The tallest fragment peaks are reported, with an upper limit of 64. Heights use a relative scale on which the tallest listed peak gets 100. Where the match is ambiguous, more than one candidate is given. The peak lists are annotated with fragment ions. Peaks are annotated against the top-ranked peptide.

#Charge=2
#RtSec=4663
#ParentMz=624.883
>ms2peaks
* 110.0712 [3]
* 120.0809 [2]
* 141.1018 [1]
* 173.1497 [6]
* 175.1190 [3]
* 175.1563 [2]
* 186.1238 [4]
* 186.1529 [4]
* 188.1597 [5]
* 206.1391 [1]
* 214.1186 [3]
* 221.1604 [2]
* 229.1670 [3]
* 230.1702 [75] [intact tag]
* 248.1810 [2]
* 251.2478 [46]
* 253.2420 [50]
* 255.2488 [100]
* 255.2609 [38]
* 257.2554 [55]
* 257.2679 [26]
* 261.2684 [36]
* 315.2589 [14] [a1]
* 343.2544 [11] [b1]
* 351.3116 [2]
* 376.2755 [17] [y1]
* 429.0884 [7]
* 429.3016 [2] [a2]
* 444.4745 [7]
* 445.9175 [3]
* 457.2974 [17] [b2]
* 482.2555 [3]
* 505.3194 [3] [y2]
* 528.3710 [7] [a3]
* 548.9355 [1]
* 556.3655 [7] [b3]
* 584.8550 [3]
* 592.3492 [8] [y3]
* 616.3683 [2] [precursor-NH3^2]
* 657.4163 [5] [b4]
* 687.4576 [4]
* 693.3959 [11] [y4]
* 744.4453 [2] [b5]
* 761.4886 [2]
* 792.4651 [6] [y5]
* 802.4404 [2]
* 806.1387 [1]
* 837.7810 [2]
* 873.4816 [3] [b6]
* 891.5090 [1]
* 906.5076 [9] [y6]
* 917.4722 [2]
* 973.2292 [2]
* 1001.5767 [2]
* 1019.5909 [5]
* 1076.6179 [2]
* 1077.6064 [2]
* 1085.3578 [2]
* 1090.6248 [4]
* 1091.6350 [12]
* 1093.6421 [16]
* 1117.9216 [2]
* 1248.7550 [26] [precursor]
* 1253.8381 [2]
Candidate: [+229.1629]-INVTSEK[+229.1629] [almost certain, 99%]
Formula: C49[13C]8H99N11[15N]2O17 | Intensity explained: 32% | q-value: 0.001 | Source protein: Large ribosomal subunit protein eL22 (A0A3Q2GKV8) | Protein positions: 71-77 | Species: Cyprinodon variegatus

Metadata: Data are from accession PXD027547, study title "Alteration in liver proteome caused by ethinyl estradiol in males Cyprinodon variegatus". The analysed material came from Cyprinodon variegatus. Sample details: run type: fraction series; material: liver; sex: male; TMT mix: 5 ethinyl estradiol 100 ng/L pools and 5 solvent control (DMSO) pools; time: 7 days exposure. Enzyme: trypsin. The instrument used was LTQ Orbitrap Elite.